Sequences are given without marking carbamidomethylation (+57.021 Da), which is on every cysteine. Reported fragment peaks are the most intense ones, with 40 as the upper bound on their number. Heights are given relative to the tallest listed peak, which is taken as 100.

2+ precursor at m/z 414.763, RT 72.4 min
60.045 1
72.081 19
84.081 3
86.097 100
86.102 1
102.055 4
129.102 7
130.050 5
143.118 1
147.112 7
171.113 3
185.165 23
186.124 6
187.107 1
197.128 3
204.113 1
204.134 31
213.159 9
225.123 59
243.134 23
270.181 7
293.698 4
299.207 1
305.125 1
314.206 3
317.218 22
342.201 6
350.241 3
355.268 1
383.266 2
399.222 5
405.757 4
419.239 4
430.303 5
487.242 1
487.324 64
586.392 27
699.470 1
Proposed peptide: [Acetyl]-SLVGILGK
Assignment confidence: low, 60%
Next best: [Acetyl]-SIVGLIGK [very low, 35%]
Peaks accounted for under the best match:
| m/z | ion |
|---|---|
| 147.112 | y1+ +K |
| 204.134 | y2+ +G |
| 317.218 | y3+ +L |
| 430.303 | y4+ +I |
| 487.324 | y5+ +G |
| 586.392 | y6+ +V |
| 293.698 | y6++ |
| 699.470 | y7+ +L |
| 350.241 | y7++ |
| 130.050 | b1+ +[Acetyl]-S |
| 243.134 | b2+ +L |
| 342.201 | b3+ +V |
| 399.222 | b4+ +G |
| 129.102 | y1-H2O+ |
| 186.124 | y2-H2O+ |
| 187.107 | y2-NH3+ |
| 299.207 | y3-H2O+ |
| 225.123 | b2-H2O+ |
| 102.055 | a1+ |
| 314.206 | a3+ |
| 405.757 | precursor-H2O++ |
| 143.118 | internal GI-CO |
| 171.113 | internal GI |
| 185.165 | internal LV-CO |
| 213.159 | internal LV |
| 270.181 | internal LVG |
| 383.266 | internal LVGI |
| 60.045 | immonium S |
| 72.081 | immonium V |
| 84.081 | immonium K-NH3 |
| 86.097 | immonium L/I |

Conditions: Source species: Psylliodes chrysocephalus. Recorded for this sample: material: whole body, adult females (pool of 4). Cleaved with trypsin. Run on Q Exactive, fragmented with HCD.